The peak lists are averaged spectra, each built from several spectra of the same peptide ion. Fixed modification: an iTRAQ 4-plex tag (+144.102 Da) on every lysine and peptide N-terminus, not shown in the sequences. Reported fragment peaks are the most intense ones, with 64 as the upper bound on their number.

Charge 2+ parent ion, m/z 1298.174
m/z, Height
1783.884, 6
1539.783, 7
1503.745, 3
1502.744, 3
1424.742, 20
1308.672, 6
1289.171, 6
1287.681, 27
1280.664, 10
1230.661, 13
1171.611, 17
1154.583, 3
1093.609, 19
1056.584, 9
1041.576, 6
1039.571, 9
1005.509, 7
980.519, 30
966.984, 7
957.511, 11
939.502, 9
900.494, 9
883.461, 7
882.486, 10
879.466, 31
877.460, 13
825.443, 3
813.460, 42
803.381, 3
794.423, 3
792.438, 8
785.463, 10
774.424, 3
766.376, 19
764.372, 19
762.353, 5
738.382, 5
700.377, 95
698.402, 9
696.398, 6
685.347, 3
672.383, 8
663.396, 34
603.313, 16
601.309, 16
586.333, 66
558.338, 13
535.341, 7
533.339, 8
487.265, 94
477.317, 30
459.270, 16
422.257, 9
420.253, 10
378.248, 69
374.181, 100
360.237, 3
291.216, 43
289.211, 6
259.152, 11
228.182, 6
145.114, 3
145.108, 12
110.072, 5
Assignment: NDLVNLSGVDHGHLTSEWVSK [0.99]
PTMs: only the fixed ones
Explained intensity: 83%
Backbone bonds with an ion: 20 of 20
Interpreted peaks: 291.216 = y_1; 378.248 = y_2; 477.317 = y_3; 663.396 = y_4; 792.438 = y_5; 879.466 = y_6; 980.519 = y_7; 1093.609 = y_8; 1230.661 = y_9; 1287.681 = y_10; 1424.742 = y_11; 1539.783 = y_12; 1005.509 = y_17++; 259.152 = b_1; 374.181 = b_2; 487.265 = b_3; 586.333 = b_4; 700.377 = b_5; 813.460 = b_6; 900.494 = b_7; 957.511 = b_8; 1056.584 = b_9; 1171.611 = b_10; 1308.672 = b_11; 1502.744 = b_13; 966.984 = b_17++; 360.237 = y_2-H2O; 774.424 = y_5-H2O; 882.486 = b_7-H2O; 883.461 = b_7-NH3; 939.502 = b_8-H2O; 1154.583 = b_10-NH3; 459.270 = a_3; 558.338 = a_4; 672.383 = a_5; 785.463 = a_6; 1280.664 = a_11; 1289.171 = precursor-H2O++; 110.072 = imm. H; 145.108 = intact tag; 1503.745 = b_13 isotope

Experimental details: Biological source: Plasmodium falciparum. Peptides were fragmented with HCD.